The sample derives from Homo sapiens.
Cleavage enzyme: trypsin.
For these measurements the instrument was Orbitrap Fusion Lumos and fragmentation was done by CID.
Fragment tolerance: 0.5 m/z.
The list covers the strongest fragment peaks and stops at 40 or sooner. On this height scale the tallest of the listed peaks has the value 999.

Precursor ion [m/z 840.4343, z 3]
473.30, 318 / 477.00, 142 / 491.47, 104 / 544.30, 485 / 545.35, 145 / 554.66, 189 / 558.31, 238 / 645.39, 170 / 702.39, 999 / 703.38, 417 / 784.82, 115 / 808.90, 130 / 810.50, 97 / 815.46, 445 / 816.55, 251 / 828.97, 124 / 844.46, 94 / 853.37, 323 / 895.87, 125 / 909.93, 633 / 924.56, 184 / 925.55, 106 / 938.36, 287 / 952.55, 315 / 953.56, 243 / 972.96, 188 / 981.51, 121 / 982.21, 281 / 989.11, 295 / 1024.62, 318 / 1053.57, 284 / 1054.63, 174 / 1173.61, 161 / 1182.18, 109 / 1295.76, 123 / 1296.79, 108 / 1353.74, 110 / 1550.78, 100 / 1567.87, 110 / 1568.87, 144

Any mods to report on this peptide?
Yes - a TMT 6/10/11-plex tag on the N-terminus.

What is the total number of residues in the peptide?
It has 22 residues.

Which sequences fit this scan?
{"(tmt)-QDAPPWGSGVELTHLGSPSAQR": "near certain, 99%"}

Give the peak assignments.
y(7) (702.39); b(15)^2 (909.93); b(3) (544.30); y(8) (815.46); y(7) iso1 (703.38); b(14)^2 (853.37); b(2) (473.30); y(9) (952.55); b(16)^2 (938.36); y(10) (1053.57); y(8) iso1 (816.55); y(5) (558.31); b(6) (924.56); y(10) iso1 (1054.63); y(6) (645.39); b(3) iso1 (545.35); y(9)^2 (477.00); y(12) (1295.76); b(7) or b(17)^2 (981.51); b(13)^2 (784.82); b(11) (1353.74); b(13) (1567.87); y(12) iso1 (1296.79); b(6) iso1 (925.55); b(7)^2 (491.47); b(13)-NH3 (1550.78)

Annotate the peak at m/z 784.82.
m/z 784.82, ion b(13)^2, the first 13 residues (QDAPPWGSGVELT), charge 2+.

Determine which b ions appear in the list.
b2, b3, b6, b7, b11, b13, b14, b15 and b16.

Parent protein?
PH and SEC7 domain-containing protein 4 (PSD4, Q8NDX1), residues 102 to 123.